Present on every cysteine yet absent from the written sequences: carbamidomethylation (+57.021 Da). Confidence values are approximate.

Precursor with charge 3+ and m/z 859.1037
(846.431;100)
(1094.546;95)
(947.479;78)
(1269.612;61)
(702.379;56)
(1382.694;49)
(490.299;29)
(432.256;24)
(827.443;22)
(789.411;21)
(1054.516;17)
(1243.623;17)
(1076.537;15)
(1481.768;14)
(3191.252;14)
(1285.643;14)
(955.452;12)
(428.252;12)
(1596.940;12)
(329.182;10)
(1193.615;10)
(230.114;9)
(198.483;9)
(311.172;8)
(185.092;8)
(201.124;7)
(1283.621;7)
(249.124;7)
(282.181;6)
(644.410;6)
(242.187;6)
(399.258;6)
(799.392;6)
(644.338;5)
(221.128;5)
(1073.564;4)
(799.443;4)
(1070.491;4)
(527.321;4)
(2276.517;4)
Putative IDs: {"VTQVVYHPSEELVFTGSPDTTLR": "99%"}
Mods: none | Monoisotopic mass: 2574.2966 Da | Intensity explained: 78% | Cleavages seen: 13 of 22 | Taxon: Schistosoma mansoni
Explained peaks: 490.299: y4, 702.379: y6, 789.411: y7, 846.431: y8, 947.479: y9, 1094.546: y10, 1193.615: y11, 201.124: b2, 329.182: b3, 428.252: b4, 527.321: b5, 827.443: b7, 1269.612: b11, 1382.694: b12, 1481.768: b13, 1076.537: y10-H2O, 311.172: b3-H2O, 799.443: a7, 185.092: int(PS), 221.128: int(FT-CO), 230.114: int(TQ), 249.124: int(FT)

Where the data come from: The sample material stems from Schistosoma mansoni. Sample conditions: material: esophageal fragment; time: adult, 45 days after mouse infection. Proteolysis: trypsin.